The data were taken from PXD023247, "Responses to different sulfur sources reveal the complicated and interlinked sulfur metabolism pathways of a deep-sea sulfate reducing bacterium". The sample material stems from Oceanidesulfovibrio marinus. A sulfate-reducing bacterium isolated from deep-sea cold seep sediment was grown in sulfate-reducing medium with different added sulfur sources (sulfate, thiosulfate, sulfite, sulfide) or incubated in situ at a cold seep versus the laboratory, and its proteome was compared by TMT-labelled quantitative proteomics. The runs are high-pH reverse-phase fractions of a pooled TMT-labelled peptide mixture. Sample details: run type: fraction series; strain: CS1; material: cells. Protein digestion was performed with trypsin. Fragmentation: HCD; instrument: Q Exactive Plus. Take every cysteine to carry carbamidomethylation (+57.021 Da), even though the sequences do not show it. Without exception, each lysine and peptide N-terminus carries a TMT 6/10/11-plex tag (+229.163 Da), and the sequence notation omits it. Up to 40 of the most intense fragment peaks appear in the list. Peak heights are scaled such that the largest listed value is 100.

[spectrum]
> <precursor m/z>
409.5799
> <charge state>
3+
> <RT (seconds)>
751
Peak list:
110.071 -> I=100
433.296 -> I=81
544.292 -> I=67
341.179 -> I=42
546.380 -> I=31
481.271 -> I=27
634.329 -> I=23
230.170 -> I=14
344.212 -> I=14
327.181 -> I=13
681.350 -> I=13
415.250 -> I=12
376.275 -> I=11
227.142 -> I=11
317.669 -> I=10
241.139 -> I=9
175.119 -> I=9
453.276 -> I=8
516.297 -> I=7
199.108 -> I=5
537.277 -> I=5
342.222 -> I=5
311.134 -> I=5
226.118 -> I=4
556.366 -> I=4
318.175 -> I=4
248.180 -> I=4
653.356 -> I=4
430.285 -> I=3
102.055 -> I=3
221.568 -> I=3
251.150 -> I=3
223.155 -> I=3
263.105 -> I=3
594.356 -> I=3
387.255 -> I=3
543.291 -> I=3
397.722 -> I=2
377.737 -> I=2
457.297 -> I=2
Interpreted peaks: 376.275 is y1 +K, 433.296 is y2 +G, 546.380 is y3 +L, 342.222 is y4++ +H, 344.212 is b1 +N, 415.250 is b2 +A, 544.292 is b3 +E, 681.350 is b4 +H, 341.179 is b4++, 397.722 is b5++ +L, 387.255 is a2, 516.297 is a3, 653.356 is a4, 223.155 is int HL-CO, 251.150 is int HL, 102.055 is imm E, 110.071 is imm H, 230.170 is tag ion
Peptide matches:
1) NAEHLGK, 99%
Elemental formula: C48[13C]8H93N13[15N]2O15
Calculated mass: 1225.7185 Da
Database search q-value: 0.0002
Source protein: Flavodoxin family protein (DQK91_06290, A0A6P1ZI48)
Location: 174-180
Protein's organism: Oceanidesulfovibrio marinus
Neutral mass: 1225.718 Da
Residues the ladder does not order: none